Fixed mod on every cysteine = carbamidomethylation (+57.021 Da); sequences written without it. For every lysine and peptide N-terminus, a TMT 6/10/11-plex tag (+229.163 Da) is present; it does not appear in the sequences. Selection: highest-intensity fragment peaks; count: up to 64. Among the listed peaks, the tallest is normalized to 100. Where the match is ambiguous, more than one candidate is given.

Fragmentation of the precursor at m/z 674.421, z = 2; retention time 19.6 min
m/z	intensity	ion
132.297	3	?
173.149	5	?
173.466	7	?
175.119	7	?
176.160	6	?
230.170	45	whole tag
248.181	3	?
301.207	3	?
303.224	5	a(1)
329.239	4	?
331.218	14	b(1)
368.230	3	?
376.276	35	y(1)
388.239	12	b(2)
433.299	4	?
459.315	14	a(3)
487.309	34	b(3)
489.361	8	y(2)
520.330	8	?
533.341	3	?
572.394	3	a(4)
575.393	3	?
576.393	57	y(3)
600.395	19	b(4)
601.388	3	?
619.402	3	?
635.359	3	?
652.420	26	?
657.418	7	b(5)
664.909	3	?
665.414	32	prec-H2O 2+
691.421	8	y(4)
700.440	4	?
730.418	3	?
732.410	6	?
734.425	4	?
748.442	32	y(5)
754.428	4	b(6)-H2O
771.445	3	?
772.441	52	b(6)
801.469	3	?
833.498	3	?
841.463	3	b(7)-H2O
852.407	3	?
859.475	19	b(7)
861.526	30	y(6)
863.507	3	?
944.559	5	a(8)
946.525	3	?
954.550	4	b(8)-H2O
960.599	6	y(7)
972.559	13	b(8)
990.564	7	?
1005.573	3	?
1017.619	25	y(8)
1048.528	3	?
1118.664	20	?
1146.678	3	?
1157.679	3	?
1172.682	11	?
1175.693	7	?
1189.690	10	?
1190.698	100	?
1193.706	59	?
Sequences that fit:
1) TGVLGDSIK: 0.90
PTMs: only the fixed ones | Chemical formula: C54[13C]8H108N12[15N]2O18 | Monoisotopic mass: 1346.8175 Da | Matched intensity: 58% | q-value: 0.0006 | Source protein: Large ribosomal subunit protein eL22 (CHLRE_07g357850v5, A8JI94) | Organism: Chlamydomonas reinhardtii | Neutral mass: 1346.827 Da | Order taken from the database: none

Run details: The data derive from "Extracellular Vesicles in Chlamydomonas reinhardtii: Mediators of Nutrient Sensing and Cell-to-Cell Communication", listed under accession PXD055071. Sample from Chlamydomonas reinhardtii. Digestion protease: trypsin. Instrument used: Orbitrap Fusion. Fragmentation used: HCD.